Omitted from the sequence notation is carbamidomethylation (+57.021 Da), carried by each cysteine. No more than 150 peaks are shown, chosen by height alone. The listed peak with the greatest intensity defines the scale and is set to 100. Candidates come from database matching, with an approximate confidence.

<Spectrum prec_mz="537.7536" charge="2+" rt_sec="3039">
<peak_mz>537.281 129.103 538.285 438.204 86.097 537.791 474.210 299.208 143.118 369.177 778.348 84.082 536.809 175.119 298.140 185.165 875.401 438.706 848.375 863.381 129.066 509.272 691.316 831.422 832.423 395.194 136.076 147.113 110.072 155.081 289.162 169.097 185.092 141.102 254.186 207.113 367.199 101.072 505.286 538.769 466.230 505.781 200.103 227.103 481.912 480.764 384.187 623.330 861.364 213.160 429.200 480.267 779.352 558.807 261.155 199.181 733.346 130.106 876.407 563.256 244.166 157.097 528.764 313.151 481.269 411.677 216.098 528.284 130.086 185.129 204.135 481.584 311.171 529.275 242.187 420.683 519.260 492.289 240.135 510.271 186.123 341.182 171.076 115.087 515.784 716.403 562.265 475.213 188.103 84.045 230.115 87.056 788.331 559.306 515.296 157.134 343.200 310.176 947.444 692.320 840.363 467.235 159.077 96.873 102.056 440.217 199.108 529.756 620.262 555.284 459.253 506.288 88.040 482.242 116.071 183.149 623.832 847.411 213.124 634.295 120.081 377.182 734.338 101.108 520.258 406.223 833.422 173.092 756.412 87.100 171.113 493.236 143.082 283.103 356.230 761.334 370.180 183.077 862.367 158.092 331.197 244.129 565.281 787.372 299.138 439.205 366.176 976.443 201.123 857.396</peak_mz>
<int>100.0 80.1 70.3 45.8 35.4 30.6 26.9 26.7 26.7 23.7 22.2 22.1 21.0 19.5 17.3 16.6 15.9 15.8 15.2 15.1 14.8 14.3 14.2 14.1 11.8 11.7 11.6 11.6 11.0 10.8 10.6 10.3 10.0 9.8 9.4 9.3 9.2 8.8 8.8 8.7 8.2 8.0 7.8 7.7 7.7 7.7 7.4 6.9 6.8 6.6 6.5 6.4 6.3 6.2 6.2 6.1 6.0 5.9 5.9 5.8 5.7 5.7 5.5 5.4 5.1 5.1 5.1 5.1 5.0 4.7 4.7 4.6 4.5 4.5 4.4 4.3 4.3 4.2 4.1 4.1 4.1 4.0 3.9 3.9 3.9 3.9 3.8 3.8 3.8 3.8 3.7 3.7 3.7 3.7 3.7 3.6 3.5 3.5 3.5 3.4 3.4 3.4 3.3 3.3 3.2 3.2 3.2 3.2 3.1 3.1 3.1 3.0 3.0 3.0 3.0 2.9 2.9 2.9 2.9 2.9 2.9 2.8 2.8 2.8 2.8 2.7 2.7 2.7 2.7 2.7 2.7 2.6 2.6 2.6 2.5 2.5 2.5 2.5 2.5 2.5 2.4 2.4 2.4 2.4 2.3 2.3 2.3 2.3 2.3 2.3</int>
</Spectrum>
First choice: AGAPSGAAW[Oxidation]DR (70%)
Neutral mass: 1073.493 Da
Peak labels: 438.204 (y8++), 474.210 (y3-H2O), 778.348 (y7), 175.119 (y1), 875.401 (y8), 438.706 (y8++ iso1), 129.066 (b2), 691.316 (y6), 101.072 (a2), 200.103 (b3), 384.187 (b5), 429.200 (y8-H2O++), 779.352 (y7 iso1), 876.407 (y8 iso1), 563.256 (y4), 313.151 (internal GAPS), 216.098 (internal SGA), 475.213 (y3-H2O iso1), 692.320 (y6 iso1), 88.040 (immonium D), 634.295 (y5), 158.092 (y1-NH3), 439.205 (y8++ iso2), 366.176 (b5-H2O), 857.396 (y8-H2O)

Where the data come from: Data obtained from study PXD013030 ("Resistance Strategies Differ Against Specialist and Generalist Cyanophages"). Conditions of this sample: organism: Synechococcus; treatment: cyanophage infection. Digestion was done with trypsin. Measured on Q Exactive (HCD).